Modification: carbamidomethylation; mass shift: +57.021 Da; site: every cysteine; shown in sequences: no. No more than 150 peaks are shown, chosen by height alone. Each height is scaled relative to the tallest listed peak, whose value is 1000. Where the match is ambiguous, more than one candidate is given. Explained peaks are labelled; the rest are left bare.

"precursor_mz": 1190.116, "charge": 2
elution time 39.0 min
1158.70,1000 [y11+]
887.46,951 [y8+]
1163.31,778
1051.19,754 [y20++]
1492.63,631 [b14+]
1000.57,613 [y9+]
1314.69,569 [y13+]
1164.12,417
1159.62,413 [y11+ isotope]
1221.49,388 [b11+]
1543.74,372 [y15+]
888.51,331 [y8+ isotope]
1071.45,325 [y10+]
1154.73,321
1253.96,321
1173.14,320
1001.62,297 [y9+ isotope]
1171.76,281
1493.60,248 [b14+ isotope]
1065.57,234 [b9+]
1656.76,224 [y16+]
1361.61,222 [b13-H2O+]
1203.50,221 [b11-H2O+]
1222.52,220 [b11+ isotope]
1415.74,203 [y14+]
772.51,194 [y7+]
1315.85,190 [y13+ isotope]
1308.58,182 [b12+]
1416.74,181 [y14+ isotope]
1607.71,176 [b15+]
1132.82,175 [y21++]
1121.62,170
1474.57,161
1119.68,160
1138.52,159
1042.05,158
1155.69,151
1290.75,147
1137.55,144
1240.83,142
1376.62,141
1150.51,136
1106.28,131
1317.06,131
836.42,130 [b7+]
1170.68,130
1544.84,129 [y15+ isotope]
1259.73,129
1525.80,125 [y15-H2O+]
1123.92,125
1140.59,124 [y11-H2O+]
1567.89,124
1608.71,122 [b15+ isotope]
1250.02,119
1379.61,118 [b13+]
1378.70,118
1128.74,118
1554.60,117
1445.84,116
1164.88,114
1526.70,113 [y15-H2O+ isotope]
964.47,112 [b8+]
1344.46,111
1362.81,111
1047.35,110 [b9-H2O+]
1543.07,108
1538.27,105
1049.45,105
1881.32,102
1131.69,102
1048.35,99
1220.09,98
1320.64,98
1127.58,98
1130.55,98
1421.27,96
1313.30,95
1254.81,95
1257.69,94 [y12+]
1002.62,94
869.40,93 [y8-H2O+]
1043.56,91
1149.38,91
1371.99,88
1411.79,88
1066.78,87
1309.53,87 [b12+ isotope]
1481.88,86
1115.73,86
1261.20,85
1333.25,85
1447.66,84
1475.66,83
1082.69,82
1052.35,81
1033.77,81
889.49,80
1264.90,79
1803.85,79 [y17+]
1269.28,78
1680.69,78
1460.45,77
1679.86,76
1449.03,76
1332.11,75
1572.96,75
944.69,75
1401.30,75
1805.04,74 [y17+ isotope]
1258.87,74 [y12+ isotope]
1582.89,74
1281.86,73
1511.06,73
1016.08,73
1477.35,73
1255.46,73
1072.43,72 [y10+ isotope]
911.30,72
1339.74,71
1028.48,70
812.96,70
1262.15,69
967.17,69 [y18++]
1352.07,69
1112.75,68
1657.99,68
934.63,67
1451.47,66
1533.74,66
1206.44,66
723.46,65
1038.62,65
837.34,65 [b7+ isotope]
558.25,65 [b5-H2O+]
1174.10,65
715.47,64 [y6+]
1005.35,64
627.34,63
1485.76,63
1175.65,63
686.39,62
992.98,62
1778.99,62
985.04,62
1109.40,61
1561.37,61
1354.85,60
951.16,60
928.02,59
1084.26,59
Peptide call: DYPAEFIQTGVSAIDGLNTLVR, secure
Backbone bonds with an ion: 15 of 21
Order not fixed by the main ion series: P3-A4, L17-R22

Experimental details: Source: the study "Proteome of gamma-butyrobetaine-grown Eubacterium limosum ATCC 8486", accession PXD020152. Species sampled: Eubacterium limosum. Sample conditions: strain: ATCC 8486; genome: CP019962.1; material: cells; treatment: gamma-butyrobetaine as growth substrate; dose: 50 mM; medium: defined anaerobic low salt medium. Digestion of the proteins employed trypsin. MS instrument: Orbitrap Fusion. Fragment m/z values are accurate only to about 0.5.